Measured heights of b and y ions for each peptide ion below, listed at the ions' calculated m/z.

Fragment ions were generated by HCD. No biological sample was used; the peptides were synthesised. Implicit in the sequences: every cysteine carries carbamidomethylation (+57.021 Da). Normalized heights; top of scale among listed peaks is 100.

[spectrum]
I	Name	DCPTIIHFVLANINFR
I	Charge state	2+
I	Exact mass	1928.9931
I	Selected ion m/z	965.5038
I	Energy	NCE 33
Mass|Relative intensity|Annotation
175.12|54|y1
276.06|58|b2
373.12|5|b3
436.23|4|y3
474.17|17|b4
549.31|4|y4
587.25|9|b5
615.84|8|y10 2+
663.36|8|y5
700.33|5|b6
734.39|20|y6
837.39|7|b7
847.48|37|y7
946.55|44|y8
1093.62|82|y9
1230.67|100|y10
1343.76|67|y11
1456.84|12|y12
1557.89|7|y13
1654.94|13|y14

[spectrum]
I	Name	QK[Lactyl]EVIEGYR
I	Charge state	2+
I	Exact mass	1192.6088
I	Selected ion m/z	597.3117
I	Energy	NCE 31
Mass|Relative intensity|Annotation
175.12|35|y1
329.18|21|b2
338.18|5|y2
395.20|49|y3
458.22|6|b3
524.25|51|y4
533.28|5|y8 2+
557.29|3|b4
637.33|67|y5
670.38|8|b5
736.40|50|y6
865.44|100|y7
1019.50|2|b8
1065.56|5|y8

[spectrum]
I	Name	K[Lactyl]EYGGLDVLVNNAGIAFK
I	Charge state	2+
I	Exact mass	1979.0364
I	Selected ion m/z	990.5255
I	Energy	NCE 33
Mass|Relative intensity|Annotation
147.11|18|y1
294.18|27|y2
330.17|100|b2
365.22|56|y3
478.30|15|y4
493.23|53|b3
535.32|47|y5
606.36|32|y6
607.27|10|b5
720.40|24|y7
834.45|77|y8
835.38|11|b7
933.52|62|y9
1046.60|70|y10
1145.67|37|y11
1260.69|51|y12
1373.78|9|y13
1430.80|25|y14
1487.82|28|y15
1650.89|22|y16

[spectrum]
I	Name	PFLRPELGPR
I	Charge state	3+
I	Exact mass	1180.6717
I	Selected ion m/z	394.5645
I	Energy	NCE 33
Mass|Relative intensity|Annotation
175.12|15|y1
245.13|3|b2
272.17|3|y2
329.19|5|y3
334.69|6|y6 2+
412.74|4|y7 2+
442.28|22|y4
469.28|43|y8 2+
542.82|100|y9 2+
571.32|3|y5
668.37|48|y6
910.51|2|b8

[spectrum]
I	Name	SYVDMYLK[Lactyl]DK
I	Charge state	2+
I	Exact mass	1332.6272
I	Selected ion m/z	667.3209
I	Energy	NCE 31
Mass|Relative intensity|Annotation
147.11|26|y1
251.10|100|b2
262.14|16|y2
350.17|10|b3
369.71|1|y5 2+
462.26|63|y3
465.20|10|b4
542.27|2|y8 2+
575.34|39|y4
594.27|1|b9 2+
738.40|26|y5
869.44|27|y6
984.47|57|y7
1072.50|1|b8
1083.54|43|y8
1187.53|2|b9

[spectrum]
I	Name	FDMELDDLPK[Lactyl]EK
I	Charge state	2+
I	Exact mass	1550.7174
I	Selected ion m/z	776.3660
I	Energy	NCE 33
Mass|Relative intensity|Annotation
147.11|9|y1
263.10|41|b2
276.16|4|y2
394.14|11|b3
476.27|8|y3
523.19|9|b4
573.32|100|y4
686.41|28|y5
801.44|15|y6
916.46|39|y7
1029.55|33|y8
1158.59|16|y9
1289.63|9|y10
1404.66|5|y11

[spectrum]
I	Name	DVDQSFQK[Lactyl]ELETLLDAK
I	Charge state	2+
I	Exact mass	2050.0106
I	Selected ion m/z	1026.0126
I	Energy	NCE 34
Mass|Relative intensity|Annotation
147.11|50|y1
215.10|100|b2
218.15|92|y2
330.13|45|b3
333.18|86|y3
446.26|74|y4
458.19|32|b4
545.22|27|b5
559.34|40|y5
660.39|68|y6
789.44|49|y7
861.45|7|y14 2+
902.52|58|y8
1020.46|7|b8
1031.56|63|y9
1231.68|61|y10
1359.74|27|y11
1506.81|28|y12
1593.84|21|y13

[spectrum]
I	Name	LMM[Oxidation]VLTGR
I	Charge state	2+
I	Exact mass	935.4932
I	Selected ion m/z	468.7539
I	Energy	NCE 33
Mass|Relative intensity|Annotation
175.12|85|y1
232.14|13|y2
245.13|22|b2
333.19|37|y3
392.17|17|b3
412.21|11|y7 2+
446.27|85|y4
545.34|100|y5
692.38|58|y6
823.42|14|y7

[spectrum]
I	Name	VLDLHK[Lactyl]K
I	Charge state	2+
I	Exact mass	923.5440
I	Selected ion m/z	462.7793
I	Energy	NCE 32
Mass|Relative intensity|Annotation
147.11|16|y1
213.16|24|b2
299.19|8|y4 2+
328.19|15|b3
347.23|33|y2
356.70|14|y5 2+
413.25|23|y6 2+
441.27|1|b4
484.29|23|y3
578.33|1|b5
597.37|25|y4
712.40|100|y5
825.48|31|y6

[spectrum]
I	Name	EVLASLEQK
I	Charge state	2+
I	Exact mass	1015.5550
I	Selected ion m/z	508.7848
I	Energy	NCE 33
Mass|Relative intensity|Annotation
147.11|17|y1
229.12|39|b2
275.17|30|y2
338.19|3|y6 2+
342.20|5|b3
404.21|14|y3
500.27|3|b5
517.30|21|y4
604.33|91|y5
675.37|100|y6
788.45|78|y7
887.52|2|y8

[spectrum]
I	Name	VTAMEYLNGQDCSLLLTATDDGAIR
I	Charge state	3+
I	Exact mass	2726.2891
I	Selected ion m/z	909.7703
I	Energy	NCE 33
Mass|Relative intensity|Annotation
175.12|100|y1
201.12|13|b2
272.16|8|b3
288.20|20|y2
359.24|10|y3
416.26|5|y4
531.29|6|y5
747.36|13|y7
818.40|6|y8
903.44|90|y17 2+
919.45|13|y9
1163.06|8|y21 2+

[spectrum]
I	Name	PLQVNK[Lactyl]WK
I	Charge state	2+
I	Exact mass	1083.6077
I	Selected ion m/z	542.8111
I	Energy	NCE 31
Mass|Relative intensity|Annotation
147.11|100|y1
211.14|65|b2
333.19|53|y2
373.71|4|y5 2+
376.72|2|b6 2+
438.27|22|b4
533.31|46|y3
552.31|8|b5
647.35|41|y4
746.42|68|y5
752.43|13|b6
874.48|66|y6
938.51|4|b7
987.56|67|y7

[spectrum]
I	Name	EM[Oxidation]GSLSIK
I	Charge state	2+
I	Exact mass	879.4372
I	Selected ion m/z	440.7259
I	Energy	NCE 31
Mass|Relative intensity|Annotation
147.11|39|y1
260.20|15|y2
277.09|4|b2
302.69|1|y6 2+
334.11|1|b3
347.23|33|y3
376.20|6|y7 2+
460.31|14|y4
534.22|1|b5
547.34|11|y5
604.37|100|y6
734.34|1|b7
751.40|2|y7